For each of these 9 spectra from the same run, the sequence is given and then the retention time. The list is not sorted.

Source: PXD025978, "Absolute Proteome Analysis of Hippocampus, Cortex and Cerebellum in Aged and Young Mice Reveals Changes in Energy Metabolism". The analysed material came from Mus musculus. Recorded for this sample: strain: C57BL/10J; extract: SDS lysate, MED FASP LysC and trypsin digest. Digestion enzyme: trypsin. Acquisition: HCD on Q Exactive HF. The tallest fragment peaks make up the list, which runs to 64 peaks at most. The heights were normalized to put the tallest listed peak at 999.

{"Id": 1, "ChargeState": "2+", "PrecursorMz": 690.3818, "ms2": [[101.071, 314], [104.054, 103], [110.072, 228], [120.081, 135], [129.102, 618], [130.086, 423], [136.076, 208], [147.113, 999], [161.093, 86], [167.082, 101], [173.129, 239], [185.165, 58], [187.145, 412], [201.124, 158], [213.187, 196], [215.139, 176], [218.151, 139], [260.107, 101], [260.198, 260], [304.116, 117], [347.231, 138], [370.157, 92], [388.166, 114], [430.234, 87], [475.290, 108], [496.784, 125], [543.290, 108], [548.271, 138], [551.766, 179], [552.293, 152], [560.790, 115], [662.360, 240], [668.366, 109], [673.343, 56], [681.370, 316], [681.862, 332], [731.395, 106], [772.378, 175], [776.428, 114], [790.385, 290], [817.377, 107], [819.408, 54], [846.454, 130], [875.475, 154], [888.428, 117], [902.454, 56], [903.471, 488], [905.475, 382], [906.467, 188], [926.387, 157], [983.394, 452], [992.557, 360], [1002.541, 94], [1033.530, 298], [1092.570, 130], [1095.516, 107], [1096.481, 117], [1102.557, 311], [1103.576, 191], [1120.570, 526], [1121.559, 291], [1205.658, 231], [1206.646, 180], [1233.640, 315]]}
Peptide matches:
  TIYRELEQSIK (confident, 99%)
Peak identities:
147.113: y1
260.198: y2
347.231: y3
475.290: y4
846.454: y7
1002.541: y8
215.139: b2
776.428: b6
905.475: b7
1033.530: b8
1120.570: b9
560.790: b9++
1233.640: b10
129.102: y1-H2O
130.086: y1-NH3
1102.557: b9-H2O
187.145: a2
1092.570: a9
1205.658: a10
681.370: precursor-H2O++
681.862: precursor-NH3++
173.129: internal SI-CO
201.124: internal SI
101.071: Q immonium
136.076: Y immonium
Retention time: 56.9 min

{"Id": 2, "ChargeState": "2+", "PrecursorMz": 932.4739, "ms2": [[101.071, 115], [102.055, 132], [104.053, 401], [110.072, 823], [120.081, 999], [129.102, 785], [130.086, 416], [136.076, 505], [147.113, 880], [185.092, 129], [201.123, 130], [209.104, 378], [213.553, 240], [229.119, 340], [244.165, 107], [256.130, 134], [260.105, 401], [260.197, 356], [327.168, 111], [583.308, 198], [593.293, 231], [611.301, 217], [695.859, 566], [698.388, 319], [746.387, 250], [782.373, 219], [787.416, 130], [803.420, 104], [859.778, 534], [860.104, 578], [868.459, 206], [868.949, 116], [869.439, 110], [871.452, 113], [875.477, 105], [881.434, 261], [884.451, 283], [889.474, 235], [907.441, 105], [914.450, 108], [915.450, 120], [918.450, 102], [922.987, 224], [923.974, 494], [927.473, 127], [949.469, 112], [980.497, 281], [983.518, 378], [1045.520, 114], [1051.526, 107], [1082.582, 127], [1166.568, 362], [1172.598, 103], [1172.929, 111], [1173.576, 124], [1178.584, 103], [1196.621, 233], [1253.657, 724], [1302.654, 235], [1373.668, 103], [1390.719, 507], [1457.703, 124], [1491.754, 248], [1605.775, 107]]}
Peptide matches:
  GAMLTHGNVVADFSGFLK (confident, 99%)
Peak identities:
147.113: y1
260.197: y2
698.388: y6
884.451: y8
983.518: y9
1082.582: y10
1196.621: y11
1253.657: y12
1390.719: y13
695.859: y13++
1491.754: y14
746.387: y14++
868.459: y16++
260.105: b3
611.301: b6
782.373: b8
881.434: b9
980.497: b10
1051.526: b11
1166.568: b12
1457.703: b15
129.102: y1-H2O
130.086: y1-NH3
1373.668: y13-NH3
593.293: b6-H2O
101.071: a2
923.974: precursor-NH3++
104.053: M immonium
110.072: H immonium
120.081: F immonium
Retention time: 97.0 min

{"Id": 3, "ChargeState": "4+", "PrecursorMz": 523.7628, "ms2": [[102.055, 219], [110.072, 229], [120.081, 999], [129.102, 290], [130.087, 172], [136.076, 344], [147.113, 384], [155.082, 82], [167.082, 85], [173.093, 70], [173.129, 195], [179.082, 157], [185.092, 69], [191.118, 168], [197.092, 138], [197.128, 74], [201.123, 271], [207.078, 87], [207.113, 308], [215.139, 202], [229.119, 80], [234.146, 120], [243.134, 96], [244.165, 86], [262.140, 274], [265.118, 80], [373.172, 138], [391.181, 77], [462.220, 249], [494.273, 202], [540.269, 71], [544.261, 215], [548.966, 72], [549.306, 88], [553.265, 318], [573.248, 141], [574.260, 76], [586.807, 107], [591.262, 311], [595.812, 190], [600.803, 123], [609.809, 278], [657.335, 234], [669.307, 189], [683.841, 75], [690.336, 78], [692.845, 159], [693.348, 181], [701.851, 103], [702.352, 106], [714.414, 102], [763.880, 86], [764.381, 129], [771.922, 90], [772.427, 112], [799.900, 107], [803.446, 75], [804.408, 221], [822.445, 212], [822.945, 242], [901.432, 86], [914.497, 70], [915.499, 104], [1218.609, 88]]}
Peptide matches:
  EYLMRAHFGLPSVEAEDK (confident, 99%)
Peak identities:
147.113: y1
262.140: y2
391.181: y3
462.220: y4
591.262: y5
690.336: y6
764.381: b6
901.432: b7
553.265: b9++
1218.609: b10
609.809: b10++
701.851: b12++
129.102: y1-H2O
130.087: y1-NH3
373.172: y3-H2O
573.248: y5-H2O
544.261: b9-H2O++
600.803: b10-H2O++
692.845: b12-H2O++
102.055: a1
265.118: a2
167.082: internal PS-H2O
185.092: internal PS
201.123: internal VE-CO
229.119: internal VE
110.072: H immonium
120.081: F immonium
136.076: Y immonium
693.348: b12-H2O++ isotope
702.352: b12++ isotope
Retention time: 74.2 min

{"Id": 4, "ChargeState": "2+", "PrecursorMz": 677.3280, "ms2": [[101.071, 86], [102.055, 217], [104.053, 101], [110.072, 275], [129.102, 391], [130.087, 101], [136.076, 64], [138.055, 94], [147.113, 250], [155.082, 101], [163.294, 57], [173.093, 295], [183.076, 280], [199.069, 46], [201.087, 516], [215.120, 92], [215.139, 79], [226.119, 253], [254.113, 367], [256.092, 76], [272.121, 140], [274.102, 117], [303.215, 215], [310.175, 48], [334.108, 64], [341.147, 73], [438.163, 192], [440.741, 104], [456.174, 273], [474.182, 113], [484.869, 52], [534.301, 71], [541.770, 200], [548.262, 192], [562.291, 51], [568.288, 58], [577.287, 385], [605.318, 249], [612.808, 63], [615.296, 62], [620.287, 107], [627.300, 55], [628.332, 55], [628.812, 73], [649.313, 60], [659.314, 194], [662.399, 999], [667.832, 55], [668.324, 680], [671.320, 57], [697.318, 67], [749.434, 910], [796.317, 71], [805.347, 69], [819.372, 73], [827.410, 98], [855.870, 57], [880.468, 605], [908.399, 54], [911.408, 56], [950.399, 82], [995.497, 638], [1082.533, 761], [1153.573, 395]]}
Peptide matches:
  EAASDMSPYVRK (confident, 99%)
Peak identities:
147.113: y1
303.215: y2
662.399: y5
749.434: y6
880.468: y7
440.741: y7++
995.497: y8
1082.533: y9
541.770: y9++
1153.573: y10
577.287: y10++
612.808: y11++
201.087: b2
272.121: b3
474.182: b5
129.102: y1-H2O
130.087: y1-NH3
568.288: y10-H2O++
183.076: b2-H2O
254.113: b3-H2O
341.147: b4-H2O
456.174: b5-H2O
102.055: a1
173.093: a2
668.324: precursor-H2O++
256.092: internal ASD-H2O
274.102: internal ASD
334.108: internal SDM
104.053: M immonium
136.076: Y immonium
Retention time: 34.2 min

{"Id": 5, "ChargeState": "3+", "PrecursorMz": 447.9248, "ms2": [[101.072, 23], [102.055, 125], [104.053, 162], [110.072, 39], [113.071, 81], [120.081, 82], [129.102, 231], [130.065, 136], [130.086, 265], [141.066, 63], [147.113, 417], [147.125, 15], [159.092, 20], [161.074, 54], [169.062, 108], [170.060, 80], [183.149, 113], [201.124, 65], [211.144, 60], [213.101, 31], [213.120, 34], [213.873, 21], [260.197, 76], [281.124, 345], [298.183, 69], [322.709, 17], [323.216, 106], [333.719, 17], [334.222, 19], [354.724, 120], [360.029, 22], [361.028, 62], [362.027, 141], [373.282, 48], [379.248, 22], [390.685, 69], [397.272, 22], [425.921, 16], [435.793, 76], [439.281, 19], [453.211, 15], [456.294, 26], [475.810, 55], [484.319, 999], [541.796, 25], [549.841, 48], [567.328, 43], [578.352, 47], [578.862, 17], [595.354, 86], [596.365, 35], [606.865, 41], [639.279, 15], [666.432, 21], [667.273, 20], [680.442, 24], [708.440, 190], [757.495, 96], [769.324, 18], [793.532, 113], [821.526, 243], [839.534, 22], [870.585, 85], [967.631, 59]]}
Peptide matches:
  EGGMPLLRDLIK (confident, 99%)
Peak identities:
147.113: y1
260.197: y2
373.282: y3
322.709: y5++
757.495: y6
379.248: y6++
870.585: y7
435.793: y7++
967.631: y8
484.319: y8++
549.841: y9++
578.352: y10++
606.865: y11++
129.102: y1-H2O
130.086: y1-NH3
475.810: y8-NH3++
169.062: b2-H2O
102.055: a1
183.149: internal PL-CO
211.144: internal PL
595.354: internal PLLRD
708.440: internal PLLRDL
104.053: M immonium
Retention time: 91.0 min

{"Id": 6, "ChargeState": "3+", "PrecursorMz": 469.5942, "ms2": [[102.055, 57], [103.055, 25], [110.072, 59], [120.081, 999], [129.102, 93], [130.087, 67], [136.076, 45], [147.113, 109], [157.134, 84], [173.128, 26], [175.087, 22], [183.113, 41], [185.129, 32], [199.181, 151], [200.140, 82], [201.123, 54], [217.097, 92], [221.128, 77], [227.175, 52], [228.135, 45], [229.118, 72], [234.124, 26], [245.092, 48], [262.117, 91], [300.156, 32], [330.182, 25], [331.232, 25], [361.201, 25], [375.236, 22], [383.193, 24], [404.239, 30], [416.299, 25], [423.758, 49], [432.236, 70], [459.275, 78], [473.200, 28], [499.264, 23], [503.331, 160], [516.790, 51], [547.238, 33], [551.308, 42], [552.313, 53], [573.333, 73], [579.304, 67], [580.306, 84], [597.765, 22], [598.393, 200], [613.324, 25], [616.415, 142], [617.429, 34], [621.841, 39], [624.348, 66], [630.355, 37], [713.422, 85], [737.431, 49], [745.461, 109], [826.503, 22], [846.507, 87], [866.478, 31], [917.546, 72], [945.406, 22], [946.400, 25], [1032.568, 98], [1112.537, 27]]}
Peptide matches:
  FNLDATELSIRK (confident, 99%)
Peak identities:
147.113: y1
416.299: y3
503.331: y4
616.415: y5
745.461: y6
846.507: y7
423.758: y7++
917.546: y8
459.275: y8++
1032.568: y9
516.790: y9++
573.333: y10++
630.355: y11++
262.117: b2
129.102: y1-H2O
130.087: y1-NH3
200.140: y3-NH3++
621.841: y11-NH3++
245.092: b2-NH3
473.200: b4-NH3
234.124: a2
173.128: internal LS-CO
183.113: internal LS-H2O
201.123: internal LS
228.135: internal NL
229.118: internal LD
300.156: internal LDA
102.055: E immonium
120.081: F immonium
Probable co-eluting peptide: LALDMEISAYRK (3+), giving b2 185.129, y5 624.348, y6 737.431, y7 866.478, y9 1112.537
Retention time: 71.0 min

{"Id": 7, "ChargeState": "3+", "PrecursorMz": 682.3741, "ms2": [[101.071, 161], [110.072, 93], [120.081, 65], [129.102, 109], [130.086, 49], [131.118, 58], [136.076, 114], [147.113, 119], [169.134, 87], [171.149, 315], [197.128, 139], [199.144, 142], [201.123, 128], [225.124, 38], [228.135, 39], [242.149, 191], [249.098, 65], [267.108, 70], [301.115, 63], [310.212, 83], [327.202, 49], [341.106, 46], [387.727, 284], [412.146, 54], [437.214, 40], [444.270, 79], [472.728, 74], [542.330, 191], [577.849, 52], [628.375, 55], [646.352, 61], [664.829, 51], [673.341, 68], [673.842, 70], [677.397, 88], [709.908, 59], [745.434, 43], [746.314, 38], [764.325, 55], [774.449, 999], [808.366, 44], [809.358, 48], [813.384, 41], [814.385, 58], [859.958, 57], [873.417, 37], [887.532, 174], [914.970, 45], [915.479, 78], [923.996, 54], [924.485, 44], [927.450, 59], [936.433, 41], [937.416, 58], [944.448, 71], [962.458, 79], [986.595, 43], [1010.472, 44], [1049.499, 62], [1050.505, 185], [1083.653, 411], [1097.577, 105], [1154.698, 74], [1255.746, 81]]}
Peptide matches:
  VVQNDAYTAPVLPSSVRTK (confident, 99%)
Peak identities:
147.113: y1
677.397: y6
774.449: y7
387.727: y7++
887.532: y8
444.270: y8++
986.595: y9
1083.653: y10
542.330: y10++
1154.698: y11
577.849: y11++
1255.746: y12
628.375: y12++
709.908: y13++
859.958: y16++
923.996: y17++
199.144: b2
327.202: b3
962.458: b9
129.102: y1-H2O
130.086: y1-NH3
915.479: y17-NH3++
873.417: b8-H2O
944.448: b9-H2O
171.149: a2
169.134: internal PV-CO
197.128: internal PV
228.135: internal VQ
301.115: internal NDA
310.212: internal PVL
101.071: Q immonium
136.076: Y immonium
Retention time: 62.1 min

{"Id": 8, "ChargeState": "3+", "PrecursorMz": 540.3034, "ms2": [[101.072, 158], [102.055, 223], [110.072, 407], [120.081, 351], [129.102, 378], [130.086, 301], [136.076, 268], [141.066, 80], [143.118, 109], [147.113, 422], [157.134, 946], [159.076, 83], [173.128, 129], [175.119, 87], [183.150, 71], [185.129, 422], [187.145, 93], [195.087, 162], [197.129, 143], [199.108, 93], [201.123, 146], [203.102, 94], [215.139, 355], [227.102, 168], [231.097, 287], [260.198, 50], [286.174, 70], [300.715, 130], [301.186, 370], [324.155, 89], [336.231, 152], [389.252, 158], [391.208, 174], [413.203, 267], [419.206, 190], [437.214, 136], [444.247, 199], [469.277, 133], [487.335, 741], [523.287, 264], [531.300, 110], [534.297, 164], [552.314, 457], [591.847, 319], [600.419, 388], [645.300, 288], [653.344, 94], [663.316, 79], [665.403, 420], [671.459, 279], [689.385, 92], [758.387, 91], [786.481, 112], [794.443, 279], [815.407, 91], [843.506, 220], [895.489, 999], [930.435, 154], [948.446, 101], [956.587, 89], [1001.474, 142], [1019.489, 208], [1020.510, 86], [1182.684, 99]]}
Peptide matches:
  ELGHPEIGDAIARLK (confident, 99%)
Peak identities:
147.113: y1
260.198: y2
487.335: y4
600.419: y5
300.715: y5++
671.459: y6
336.231: y6++
786.481: y7
843.506: y8
956.587: y9
1182.684: y11
591.847: y11++
437.214: b4
663.316: b6
948.446: b9
1019.489: b10
129.102: y1-H2O
130.086: y1-NH3
419.206: b4-H2O
645.300: b6-H2O
758.387: b7-H2O
815.407: b8-H2O
930.435: b9-H2O
1001.474: b10-H2O
102.055: a1
215.139: a2
534.297: precursor-H2O+++
157.134: internal AI-CO
185.129: internal AI
195.087: internal GH
199.108: internal PE-CO
227.102: internal PE
110.072: H immonium
Retention time: 66.9 min

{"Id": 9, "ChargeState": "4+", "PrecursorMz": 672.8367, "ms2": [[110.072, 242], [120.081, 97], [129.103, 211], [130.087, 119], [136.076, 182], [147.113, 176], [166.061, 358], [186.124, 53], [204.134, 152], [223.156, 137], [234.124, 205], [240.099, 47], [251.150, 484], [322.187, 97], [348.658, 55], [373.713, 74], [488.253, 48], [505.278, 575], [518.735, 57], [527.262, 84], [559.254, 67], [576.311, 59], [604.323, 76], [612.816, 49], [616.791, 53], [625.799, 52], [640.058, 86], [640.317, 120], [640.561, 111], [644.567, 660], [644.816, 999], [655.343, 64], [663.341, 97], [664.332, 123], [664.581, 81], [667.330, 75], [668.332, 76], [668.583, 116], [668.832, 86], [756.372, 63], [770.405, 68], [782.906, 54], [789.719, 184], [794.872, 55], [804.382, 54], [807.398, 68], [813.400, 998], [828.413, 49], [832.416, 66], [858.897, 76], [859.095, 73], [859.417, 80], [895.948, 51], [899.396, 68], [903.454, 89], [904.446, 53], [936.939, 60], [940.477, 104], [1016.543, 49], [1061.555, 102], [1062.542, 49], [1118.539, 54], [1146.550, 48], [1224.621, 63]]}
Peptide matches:
  IHATDRDPQDTLTYSLDREGSLGK (confident, 99%)
Peak identities:
147.113: y1
204.134: y2
373.713: y7++
1061.555: y10
1224.621: y11
612.816: y11++
663.341: y12++
770.405: y14++
940.477: y17++
789.719: y21+++
813.400: y22+++
859.095: y23+++
644.567: y23++++
251.150: b2
322.187: b3
625.799: b11++
129.103: y1-H2O
130.087: y1-NH3
186.124: y2-H2O
616.791: b11-H2O++
223.156: a2
668.332: precursor-H2O++++
668.583: precursor-NH3++++
110.072: H immonium
136.076: Y immonium
644.816: y23++++ isotope
668.832: precursor-NH3++++ isotope
Retention time: 59.2 min